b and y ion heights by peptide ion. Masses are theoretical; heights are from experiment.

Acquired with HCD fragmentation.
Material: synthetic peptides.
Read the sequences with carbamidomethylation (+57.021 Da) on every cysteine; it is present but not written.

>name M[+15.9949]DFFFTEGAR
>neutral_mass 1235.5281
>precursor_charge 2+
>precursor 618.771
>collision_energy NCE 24
m/z (Th)	rel. int.	Annotation
175.119	90	y1
246.156	10	y2
263.070	599	b2
303.178	160	y3
410.138	809	b3
414.206	20	y7²⁺
432.220	160	y4
487.740	30	y8²⁺
533.268	480	y5
557.206	180	b4
680.336	889	y6
704.275	70	b5
805.323	20	b6
827.405	999	y7
974.473	440	y8
1089.500	120	y9
$$$$

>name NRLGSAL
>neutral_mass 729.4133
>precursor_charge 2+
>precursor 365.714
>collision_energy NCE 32
m/z (Th)	rel. int.	Annotation
132.102	999	y1
203.139	190	y2
271.151	260	b2
384.235	50	b3
441.257	180	b4
528.289	699	b5
599.326	659	b6
$$$$

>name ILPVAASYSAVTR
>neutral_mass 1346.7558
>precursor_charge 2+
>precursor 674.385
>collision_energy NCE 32
m/z (Th)	rel. int.	Annotation
175.119	50	y1
227.175	170	b2
276.167	30	y2
324.228	40	b3
375.235	30	y3
423.297	10	b4
446.272	50	y4
494.334	10	b5
533.304	140	y5
561.301	589	y11²⁺
617.843	30	y12²⁺
696.367	170	y6
783.400	390	y7
854.437	410	y8
925.474	999	y9
1024.542	180	y10
1121.595	390	y11
$$$$

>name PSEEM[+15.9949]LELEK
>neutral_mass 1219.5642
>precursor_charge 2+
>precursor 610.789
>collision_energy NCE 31
m/z (Th)	rel. int.	Annotation
147.113	430	y1
185.092	450	b2
276.155	230	y2
314.135	170	b3
389.239	370	y3
443.177	210	b4
518.282	250	y4
562.263	50	y9²⁺
590.213	170	b5
631.366	220	y5
703.297	150	b6
778.401	200	y6
832.339	300	b7
907.444	280	y7
945.423	100	b8
1036.487	410	y8
1074.466	50	b9
1123.519	999	y9
$$$$